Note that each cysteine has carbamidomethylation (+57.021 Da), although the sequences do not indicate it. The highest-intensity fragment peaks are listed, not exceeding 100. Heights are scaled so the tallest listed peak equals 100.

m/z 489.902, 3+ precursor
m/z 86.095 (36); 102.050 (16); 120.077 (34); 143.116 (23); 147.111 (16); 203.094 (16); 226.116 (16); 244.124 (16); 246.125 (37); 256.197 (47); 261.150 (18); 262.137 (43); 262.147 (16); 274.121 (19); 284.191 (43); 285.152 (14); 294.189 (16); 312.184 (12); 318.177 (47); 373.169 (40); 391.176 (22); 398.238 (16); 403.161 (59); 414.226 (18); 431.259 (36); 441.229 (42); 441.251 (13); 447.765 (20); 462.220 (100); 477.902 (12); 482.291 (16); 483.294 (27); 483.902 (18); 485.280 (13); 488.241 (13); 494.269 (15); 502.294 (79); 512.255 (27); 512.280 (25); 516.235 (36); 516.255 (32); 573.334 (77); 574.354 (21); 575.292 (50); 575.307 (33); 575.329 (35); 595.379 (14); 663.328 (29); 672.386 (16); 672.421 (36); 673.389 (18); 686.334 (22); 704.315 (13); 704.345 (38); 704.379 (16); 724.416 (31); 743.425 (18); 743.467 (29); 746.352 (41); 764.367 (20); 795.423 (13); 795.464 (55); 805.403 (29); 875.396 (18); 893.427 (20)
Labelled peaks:
86.10 → imm L/I
147.11 → y1
246.13 → a2
262.14 → y2
274.12 → b2
373.17 → y3-H2O
391.18 → y3
403.16 → b3
462.22 → y4
483.90 → p-H2O(3+)
516.26 → b4
575.31 → y5
663.33 → b5
686.33 → y6-H2O
704.35 → y6
746.35 → b6-H2O
764.37 → b6
805.40 → y7
875.40 → b7-H2O
Peptide: CLELFTELAEDK (prob. 0.99)
Bonds covered: 10 of 11
Protein: Heat shock protein HSP 90-alpha (HSP90AA1, P07900)
Residues: 420-431
Species: Homo sapiens
Neutral mass: 1466.684 Da
Residues the ladder does not order: C1-L2

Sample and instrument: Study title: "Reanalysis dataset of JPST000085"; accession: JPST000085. Biological source: Homo sapiens. Sample details: strain: 585A1 induced pluripotent stem cell line; material: cells. Digestion of the proteins employed trypsin. Spectrometer: TripleTOF 5600.